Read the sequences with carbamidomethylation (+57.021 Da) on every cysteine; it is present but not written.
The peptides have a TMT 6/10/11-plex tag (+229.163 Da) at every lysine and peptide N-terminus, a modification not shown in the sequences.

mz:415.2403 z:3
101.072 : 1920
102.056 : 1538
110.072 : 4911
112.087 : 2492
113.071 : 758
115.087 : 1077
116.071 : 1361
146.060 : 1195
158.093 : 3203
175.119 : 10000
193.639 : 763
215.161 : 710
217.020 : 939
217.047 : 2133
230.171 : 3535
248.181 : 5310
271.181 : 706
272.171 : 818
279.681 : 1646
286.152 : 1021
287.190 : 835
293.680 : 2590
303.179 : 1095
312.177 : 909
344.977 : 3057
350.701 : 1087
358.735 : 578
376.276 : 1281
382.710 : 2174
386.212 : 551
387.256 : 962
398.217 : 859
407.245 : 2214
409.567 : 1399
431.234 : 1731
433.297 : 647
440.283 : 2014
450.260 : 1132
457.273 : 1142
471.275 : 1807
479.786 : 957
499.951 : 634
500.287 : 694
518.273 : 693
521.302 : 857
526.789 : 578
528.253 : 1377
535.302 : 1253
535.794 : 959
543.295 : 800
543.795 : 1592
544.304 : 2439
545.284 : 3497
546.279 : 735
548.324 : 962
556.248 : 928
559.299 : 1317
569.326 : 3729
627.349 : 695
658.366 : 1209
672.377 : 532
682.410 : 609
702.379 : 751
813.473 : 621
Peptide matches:
* RAELNQQR | confident
Modified residues: only the fixed ones
Molecular formula: C48[13C]4H91N18[15N]O16
Theoretical neutral mass: 1242.6996 Da
Mass error: -0.4 ppm
Intensity explained: 49%
Bonds covered: 6 of 7
Order not fixed by the main ion series: A2-E3
What each peak is:
101.072 : 1920 <Q immonium>
102.056 : 1538 <E immonium>
110.072 : 4911 <?>
112.087 : 2492 <R-NH3 immonium>
113.071 : 758 <?>
115.087 : 1077 <?>
116.071 : 1361 <?>
146.060 : 1195 <?>
158.093 : 3203 <y1-NH3>
175.119 : 10000 <y1>
193.639 : 763 <b1 2+>
215.161 : 710 <?>
217.020 : 939 <?>
217.047 : 2133 <?>
230.171 : 3535 <whole tag>
248.181 : 5310 <?>
271.181 : 706 <?>
272.171 : 818 <?>
279.681 : 1646 <?>
286.152 : 1021 <y2-NH3>
287.190 : 835 <?>
293.680 : 2590 <b3 2+>
303.179 : 1095 <y2>
312.177 : 909 <?>
344.977 : 3057 <?>
350.701 : 1087 <?>
358.735 : 578 <?>
376.276 : 1281 <?>
382.710 : 2174 <?>
386.212 : 551 <?>
387.256 : 962 <?>
398.217 : 859 <?>
407.245 : 2214 <b5 2+>
409.567 : 1399 <precursor-NH3 3+>
431.234 : 1731 <y3>
433.297 : 647 <?>
440.283 : 2014 <b2-NH3>
450.260 : 1132 <?>
457.273 : 1142 <?>
471.275 : 1807 <b6 2+>
479.786 : 957 <?>
499.951 : 634 <?>
500.287 : 694 <?>
518.273 : 693 <?>
521.302 : 857 <?>
526.789 : 578 <b7-NH3 2+>
528.253 : 1377 <y4-NH3>
535.302 : 1253 <b7 2+>
535.794 : 959 <?>
543.295 : 800 <?>
543.795 : 1592 <?>
544.304 : 2439 <?>
545.284 : 3497 <y4>
546.279 : 735 <?>
548.324 : 962 <?>
556.248 : 928 <?>
559.299 : 1317 <?>
569.326 : 3729 <b3-NH3>
627.349 : 695 <?>
658.366 : 1209 <y5>
672.377 : 532 <?>
682.410 : 609 <b4-NH3>
702.379 : 751 <?>
813.473 : 621 <b5>

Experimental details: Sample species: Rattus norvegicus. Recorded for this sample: material: adenohypophysis; multiplexed conditions: negative control and GnRH (gonadorelin) treated. Protease for the digest: trypsin. The instrument in this experiment was Q Exactive HF; ions were fragmented by HCD.